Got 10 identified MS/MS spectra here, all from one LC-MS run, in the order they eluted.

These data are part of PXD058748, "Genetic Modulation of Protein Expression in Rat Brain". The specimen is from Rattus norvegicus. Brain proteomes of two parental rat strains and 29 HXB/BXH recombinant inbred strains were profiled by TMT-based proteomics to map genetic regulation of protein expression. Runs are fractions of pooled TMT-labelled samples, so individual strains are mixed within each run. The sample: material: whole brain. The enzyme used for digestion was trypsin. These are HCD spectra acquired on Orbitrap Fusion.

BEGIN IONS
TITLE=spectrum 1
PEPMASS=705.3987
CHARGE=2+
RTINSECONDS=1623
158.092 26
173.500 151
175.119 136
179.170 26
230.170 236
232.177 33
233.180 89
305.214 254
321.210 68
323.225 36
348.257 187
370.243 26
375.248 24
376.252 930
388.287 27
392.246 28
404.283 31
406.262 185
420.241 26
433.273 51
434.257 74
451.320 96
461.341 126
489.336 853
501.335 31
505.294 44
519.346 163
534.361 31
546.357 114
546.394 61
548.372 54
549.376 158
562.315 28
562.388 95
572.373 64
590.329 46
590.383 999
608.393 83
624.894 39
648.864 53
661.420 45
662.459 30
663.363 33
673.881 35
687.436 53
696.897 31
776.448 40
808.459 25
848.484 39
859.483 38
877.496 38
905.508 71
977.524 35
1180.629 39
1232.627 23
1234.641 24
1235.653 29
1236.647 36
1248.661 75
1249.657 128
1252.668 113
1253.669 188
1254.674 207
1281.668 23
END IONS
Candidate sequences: {"(+304.21)-QETLTISSAR": 0.90}
Calculated monoisotopic mass: 1408.7846 Da
Marked peaks:
- y_1, 175.119
- y_8, 848.484
- y_9, 977.524
- b_1, 433.273
- b_2, 562.315
- b_3, 663.363
- b_4, 776.448
- b_5, 877.496
- y_1-NH3, 158.092
- b_5-H2O, 859.483
- whole tag, 305.214

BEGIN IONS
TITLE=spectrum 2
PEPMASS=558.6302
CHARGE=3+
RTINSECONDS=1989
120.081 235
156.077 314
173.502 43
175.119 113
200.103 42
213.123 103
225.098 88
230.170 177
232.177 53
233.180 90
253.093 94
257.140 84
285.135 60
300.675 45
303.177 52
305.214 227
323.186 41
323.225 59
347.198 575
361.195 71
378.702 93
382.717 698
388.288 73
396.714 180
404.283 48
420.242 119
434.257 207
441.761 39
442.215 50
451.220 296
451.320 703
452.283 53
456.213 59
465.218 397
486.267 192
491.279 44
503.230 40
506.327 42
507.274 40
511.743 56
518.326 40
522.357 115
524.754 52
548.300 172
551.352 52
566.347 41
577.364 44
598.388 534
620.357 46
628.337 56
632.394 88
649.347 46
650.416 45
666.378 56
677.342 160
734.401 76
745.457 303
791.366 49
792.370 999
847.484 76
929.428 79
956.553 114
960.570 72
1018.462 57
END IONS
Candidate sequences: {"(+304.21)-ENEDHFFK(+304.21)": 0.99}
Calculated monoisotopic mass: 1672.8706 Da
Marked peaks:
- y_1, 451.320
- y_2, 598.388
- y_3, 745.457
- y_4 2+, 441.761
- b_1, 434.257
- b_2, 548.300
- b_3, 677.342
- b_4, 792.370
- b_5, 929.428
- b_5 2+, 465.218
- b_5-H2O 2+, 456.213
- a_3, 649.347
- internal DH-CO, 225.098
- internal DH, 253.093
- internal HF-CO, 257.140
- internal HF, 285.135
- F immonium, 120.081
- whole tag, 305.214

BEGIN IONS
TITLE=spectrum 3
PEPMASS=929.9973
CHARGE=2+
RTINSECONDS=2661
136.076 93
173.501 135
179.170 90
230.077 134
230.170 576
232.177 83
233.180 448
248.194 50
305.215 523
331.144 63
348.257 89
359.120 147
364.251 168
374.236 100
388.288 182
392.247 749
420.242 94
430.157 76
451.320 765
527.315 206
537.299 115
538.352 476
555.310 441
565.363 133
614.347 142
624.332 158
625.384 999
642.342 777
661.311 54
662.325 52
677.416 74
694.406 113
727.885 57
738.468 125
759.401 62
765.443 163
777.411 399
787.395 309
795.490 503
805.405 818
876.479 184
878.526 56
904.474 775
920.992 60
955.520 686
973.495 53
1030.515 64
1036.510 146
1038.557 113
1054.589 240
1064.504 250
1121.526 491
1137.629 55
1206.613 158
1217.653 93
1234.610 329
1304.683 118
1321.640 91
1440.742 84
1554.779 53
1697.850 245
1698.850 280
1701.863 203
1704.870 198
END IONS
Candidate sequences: {"(+304.21)-SYSYVC(+57.02)GISSK(+304.21)": 0.99}
Calculated monoisotopic mass: 1857.9792 Da
Marked peaks:
- y_1, 451.320
- y_2, 538.352
- y_3, 625.384
- y_4, 738.468
- y_5, 795.490
- y_6, 955.520
- y_7, 1054.589
- y_8, 1217.653
- y_9, 1304.683
- b_1, 392.247
- b_2, 555.310
- b_3, 642.342
- b_4, 805.405
- b_5, 904.474
- b_6, 1064.504
- b_7, 1121.526
- b_8, 1234.610
- b_9, 1321.640
- b_2-H2O, 537.299
- b_3-H2O, 624.332
- b_4-H2O, 787.395
- a_1, 364.251
- a_2, 527.315
- a_3, 614.347
- a_4, 777.411
- a_5, 876.479
- a_6, 1036.510
- a_8, 1206.613
- parent-H2O 2+, 920.992
- internal C(+57.02)GI, 331.144
- Y immonium, 136.076
- whole tag, 305.215

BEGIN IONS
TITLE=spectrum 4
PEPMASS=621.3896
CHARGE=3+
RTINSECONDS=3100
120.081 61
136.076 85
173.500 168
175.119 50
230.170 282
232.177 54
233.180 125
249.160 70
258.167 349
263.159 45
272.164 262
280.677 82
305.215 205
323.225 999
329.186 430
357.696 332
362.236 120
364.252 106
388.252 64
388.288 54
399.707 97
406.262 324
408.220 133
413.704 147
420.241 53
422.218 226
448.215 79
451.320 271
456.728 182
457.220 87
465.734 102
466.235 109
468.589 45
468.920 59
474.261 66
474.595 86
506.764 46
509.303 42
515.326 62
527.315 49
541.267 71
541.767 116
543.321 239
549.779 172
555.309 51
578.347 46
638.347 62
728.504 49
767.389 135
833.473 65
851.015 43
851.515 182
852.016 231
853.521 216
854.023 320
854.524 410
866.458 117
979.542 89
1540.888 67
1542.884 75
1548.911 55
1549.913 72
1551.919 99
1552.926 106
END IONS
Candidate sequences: {"(+304.21)-GFEEVIK(+304.21)K(+304.21)": 0.90}
Calculated monoisotopic mass: 1861.1495 Da
Marked peaks:
- y_1, 451.320
- b_1, 362.236
- b_2, 509.303
- b_3, 638.347
- b_4, 767.389
- b_5, 866.458
- b_6, 979.542
- F immonium, 120.081
- whole tag, 305.215

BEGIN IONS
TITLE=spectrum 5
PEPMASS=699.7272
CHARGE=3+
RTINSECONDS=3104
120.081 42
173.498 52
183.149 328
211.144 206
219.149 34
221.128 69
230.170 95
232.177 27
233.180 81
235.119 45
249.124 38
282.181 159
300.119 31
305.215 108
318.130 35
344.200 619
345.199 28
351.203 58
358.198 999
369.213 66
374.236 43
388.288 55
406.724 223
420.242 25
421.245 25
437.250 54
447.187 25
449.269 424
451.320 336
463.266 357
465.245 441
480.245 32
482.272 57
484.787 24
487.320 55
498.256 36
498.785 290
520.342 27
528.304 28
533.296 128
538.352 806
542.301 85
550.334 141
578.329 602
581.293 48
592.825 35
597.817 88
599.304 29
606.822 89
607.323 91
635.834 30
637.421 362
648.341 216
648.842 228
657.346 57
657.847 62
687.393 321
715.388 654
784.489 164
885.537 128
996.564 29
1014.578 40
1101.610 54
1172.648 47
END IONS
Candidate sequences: {"(+304.21)-C(+57.02)LHPLASETFVSK(+304.21)": 0.99}
Calculated monoisotopic mass: 2096.1585 Da
Marked peaks:
- y_1, 451.320
- y_2, 538.352
- y_3, 637.421
- y_4, 784.489
- y_5, 885.537
- y_6, 1014.578
- y_7, 1101.610
- y_8, 1172.648
- b_1, 465.245
- b_2, 578.329
- b_3, 715.388
- b_3 2+, 358.198
- b_4 2+, 406.724
- b_5 2+, 463.266
- b_6, 996.564
- b_6 2+, 498.785
- b_7 2+, 542.301
- b_8 2+, 606.822
- b_9 2+, 657.346
- y_2-H2O, 520.342
- b_7-H2O 2+, 533.296
- b_8-H2O 2+, 597.817
- b_9-H2O 2+, 648.341
- a_1, 437.250
- a_2, 550.334
- a_3, 687.393
- internal PL-CO, 183.149
- internal PL, 211.144
- internal TF-CO, 221.128
- internal HP, 235.119
- internal TF, 249.124
- internal PLA, 282.181
- internal SET-H2O, 300.119
- internal SET, 318.130
- internal PLAS, 369.213
- internal PLASE, 498.256
- internal PLASET, 599.304
- F immonium, 120.081
- whole tag, 305.215
- b_8 2+ 13C, 607.323
- b_9-H2O 2+ 13C, 648.842
- b_9 2+ 13C, 657.847

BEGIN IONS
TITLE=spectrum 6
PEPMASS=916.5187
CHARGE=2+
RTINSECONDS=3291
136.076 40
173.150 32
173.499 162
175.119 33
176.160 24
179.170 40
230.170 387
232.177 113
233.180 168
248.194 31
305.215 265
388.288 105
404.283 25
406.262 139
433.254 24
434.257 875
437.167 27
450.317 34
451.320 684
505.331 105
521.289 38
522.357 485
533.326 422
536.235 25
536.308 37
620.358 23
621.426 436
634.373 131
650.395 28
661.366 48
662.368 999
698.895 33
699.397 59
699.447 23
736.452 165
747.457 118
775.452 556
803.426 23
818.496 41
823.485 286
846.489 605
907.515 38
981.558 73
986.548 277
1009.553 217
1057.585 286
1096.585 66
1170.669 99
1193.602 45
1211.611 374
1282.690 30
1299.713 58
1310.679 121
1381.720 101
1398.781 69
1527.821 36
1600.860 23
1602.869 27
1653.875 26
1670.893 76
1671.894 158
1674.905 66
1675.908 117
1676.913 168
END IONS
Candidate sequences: {"(+304.21)-EVEIAYSDVAK(+304.21)": 0.99}
Calculated monoisotopic mass: 1831.0224 Da
Marked peaks:
- y_1, 451.320
- y_2, 522.357
- y_3, 621.426
- y_4, 736.452
- y_5, 823.485
- y_6, 986.548
- y_7, 1057.585
- y_8, 1170.669
- y_9, 1299.713
- y_10, 1398.781
- b_1, 434.257
- b_2, 533.326
- b_3, 662.368
- b_4, 775.452
- b_5, 846.489
- b_6, 1009.553
- b_7, 1096.585
- b_8, 1211.611
- b_9, 1310.679
- b_10, 1381.720
- y_9-NH3, 1282.690
- b_8-H2O, 1193.602
- a_1, 406.262
- a_2, 505.331
- a_3, 634.373
- a_4, 747.457
- a_5, 818.496
- a_6, 981.558
- parent-H2O 2+, 907.515
- internal AYSD, 437.167
- Y immonium, 136.076
- whole tag, 305.215

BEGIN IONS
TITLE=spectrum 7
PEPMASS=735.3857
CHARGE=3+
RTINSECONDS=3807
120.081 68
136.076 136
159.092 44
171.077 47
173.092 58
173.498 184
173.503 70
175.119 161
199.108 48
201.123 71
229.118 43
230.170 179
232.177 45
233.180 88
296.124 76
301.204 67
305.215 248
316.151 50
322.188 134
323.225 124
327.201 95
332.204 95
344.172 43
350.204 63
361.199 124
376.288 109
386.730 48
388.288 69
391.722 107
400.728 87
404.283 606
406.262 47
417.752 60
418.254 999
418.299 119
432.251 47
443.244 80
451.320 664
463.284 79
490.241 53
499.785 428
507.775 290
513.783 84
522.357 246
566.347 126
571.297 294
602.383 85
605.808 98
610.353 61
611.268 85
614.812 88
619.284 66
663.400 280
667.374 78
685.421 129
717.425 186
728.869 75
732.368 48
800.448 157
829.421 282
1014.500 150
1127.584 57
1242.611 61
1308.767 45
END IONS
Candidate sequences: {"(+304.21)-VPM(+15.99)NTVDLGQPIEEWR": 0.99}
Calculated monoisotopic mass: 2203.1268 Da
Marked peaks:
- y_1, 175.119
- y_2, 361.199
- y_3, 490.241
- y_4, 619.284
- y_5, 732.368
- y_6, 829.421
- y_8, 1014.500
- y_9, 1127.584
- y_10, 1242.611
- b_1, 404.283
- y_2-NH3, 344.172
- a_1, 376.288
- W immonium, 159.092
- whole tag, 305.215

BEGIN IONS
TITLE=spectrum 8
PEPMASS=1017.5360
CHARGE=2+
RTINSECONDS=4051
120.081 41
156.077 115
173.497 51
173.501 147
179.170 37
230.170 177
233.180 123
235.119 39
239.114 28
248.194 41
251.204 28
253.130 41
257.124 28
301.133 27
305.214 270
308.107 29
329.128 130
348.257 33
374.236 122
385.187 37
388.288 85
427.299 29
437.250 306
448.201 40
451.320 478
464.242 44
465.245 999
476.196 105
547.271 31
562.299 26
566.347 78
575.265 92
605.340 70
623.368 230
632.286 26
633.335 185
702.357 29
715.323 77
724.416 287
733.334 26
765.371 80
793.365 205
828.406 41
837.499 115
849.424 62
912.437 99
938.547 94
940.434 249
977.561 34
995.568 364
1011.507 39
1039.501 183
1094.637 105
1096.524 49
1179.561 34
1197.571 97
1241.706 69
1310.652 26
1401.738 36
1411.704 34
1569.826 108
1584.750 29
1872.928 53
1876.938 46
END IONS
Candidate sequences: {"(+304.21)-C(+57.02)PAC(+57.02)FVGTITGDK(+304.21)": 0.99}
Calculated monoisotopic mass: 2033.0571 Da
Marked peaks:
- y_1, 451.320
- y_2, 566.347
- y_3, 623.368
- y_4, 724.416
- y_5, 837.499
- y_6, 938.547
- y_7, 995.568
- y_8, 1094.637
- y_9, 1241.706
- y_10, 1401.738
- y_12, 1569.826
- b_1, 465.245
- b_2, 562.299
- b_3, 633.335
- b_4, 793.365
- b_5, 940.434
- b_6, 1039.501
- b_7, 1096.524
- b_8, 1197.571
- b_9, 1310.652
- b_10, 1411.704
- y_7-H2O, 977.561
- b_8-H2O, 1179.561
- a_1, 437.250
- a_3, 605.340
- a_4, 765.371
- a_5, 912.437
- a_6, 1011.507
- internal C(+57.02)F, 308.107
- internal PAC(+57.02), 329.128
- internal PAC(+57.02)F, 476.196
- internal PAC(+57.02)FV, 575.265
- internal PAC(+57.02)FVG, 632.286
- F immonium, 120.081
- whole tag, 305.214

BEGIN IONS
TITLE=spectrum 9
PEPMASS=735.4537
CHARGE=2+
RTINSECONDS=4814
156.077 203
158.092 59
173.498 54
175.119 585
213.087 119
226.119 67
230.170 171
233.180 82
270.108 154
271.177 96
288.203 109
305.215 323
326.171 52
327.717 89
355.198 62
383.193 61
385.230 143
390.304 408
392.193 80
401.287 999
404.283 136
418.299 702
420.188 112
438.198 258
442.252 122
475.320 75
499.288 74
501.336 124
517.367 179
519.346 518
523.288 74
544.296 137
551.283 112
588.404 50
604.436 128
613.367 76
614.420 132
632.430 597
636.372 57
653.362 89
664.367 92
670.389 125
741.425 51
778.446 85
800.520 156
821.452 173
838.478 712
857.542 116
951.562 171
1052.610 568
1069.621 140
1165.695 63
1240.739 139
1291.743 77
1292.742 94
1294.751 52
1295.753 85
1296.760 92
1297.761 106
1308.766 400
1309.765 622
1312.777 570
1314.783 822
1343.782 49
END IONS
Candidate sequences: {"(+304.21)-ITLPAGPDILR": 0.99}
Calculated monoisotopic mass: 1468.8938 Da
Marked peaks:
- y_1, 175.119
- y_2, 288.203
- y_3, 401.287
- y_5, 613.367
- y_6, 670.389
- y_7, 741.425
- y_8, 838.478
- y_9, 951.562
- y_10, 1052.610
- b_1, 418.299
- b_2, 519.346
- b_3, 632.430
- b_5, 800.520
- b_6, 857.542
- b_8, 1069.621
- y_1-NH3, 158.092
- y_2-NH3, 271.177
- y_4-NH3, 499.288
- y_6-NH3, 653.362
- y_8-NH3, 821.452
- b_2-H2O, 501.336
- b_3-H2O, 614.420
- a_1, 390.304
- a_3, 604.436
- internal PD, 213.087
- internal PAG, 226.119
- internal GPD, 270.108
- internal PDI, 326.171
- internal GPDI, 383.193
- internal PAGPD, 438.198
- internal PAGPDI, 551.283
- whole tag, 305.215

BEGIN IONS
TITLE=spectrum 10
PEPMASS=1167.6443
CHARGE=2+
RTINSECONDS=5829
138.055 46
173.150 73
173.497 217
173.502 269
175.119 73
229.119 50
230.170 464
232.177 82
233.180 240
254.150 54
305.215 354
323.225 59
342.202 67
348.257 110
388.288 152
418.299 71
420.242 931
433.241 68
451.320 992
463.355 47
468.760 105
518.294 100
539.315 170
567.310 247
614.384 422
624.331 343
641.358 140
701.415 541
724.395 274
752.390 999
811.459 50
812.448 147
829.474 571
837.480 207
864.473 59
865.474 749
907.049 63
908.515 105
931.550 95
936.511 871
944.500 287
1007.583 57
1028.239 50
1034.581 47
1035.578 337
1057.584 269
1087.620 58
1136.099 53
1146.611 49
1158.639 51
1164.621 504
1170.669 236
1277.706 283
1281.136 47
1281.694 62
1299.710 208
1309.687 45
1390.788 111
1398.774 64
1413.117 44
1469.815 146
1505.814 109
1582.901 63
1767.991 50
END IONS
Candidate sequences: {"(+304.21)-DFGQLAVELLDQSYK(+304.21)": 0.99}
Calculated monoisotopic mass: 2333.2764 Da
Marked peaks:
- y_1, 451.320
- y_2, 614.384
- y_3, 701.415
- y_4, 829.474
- y_5, 944.500
- y_6, 1057.584
- y_7, 1170.669
- y_8, 1299.710
- y_9, 1398.774
- y_10, 1469.815
- y_11, 1582.901
- y_13, 1767.991
- b_1, 420.242
- b_2, 567.310
- b_3, 624.331
- b_4, 752.390
- b_5, 865.474
- b_6, 936.511
- b_7, 1035.578
- b_8, 1164.621
- b_9, 1277.706
- b_10, 1390.788
- b_11, 1505.814
- y_4-H2O, 811.459
- y_4-NH3, 812.448
- y_8-H2O, 1281.694
- y_8-H2O 2+, 641.358
- b_8-H2O, 1146.611
- a_2, 539.315
- a_4, 724.395
- a_5, 837.480
- a_6, 908.515
- a_7, 1007.583
- parent-H2O 2+, 1158.639
- internal VE, 229.119
- internal VEL, 342.202
- whole tag, 305.215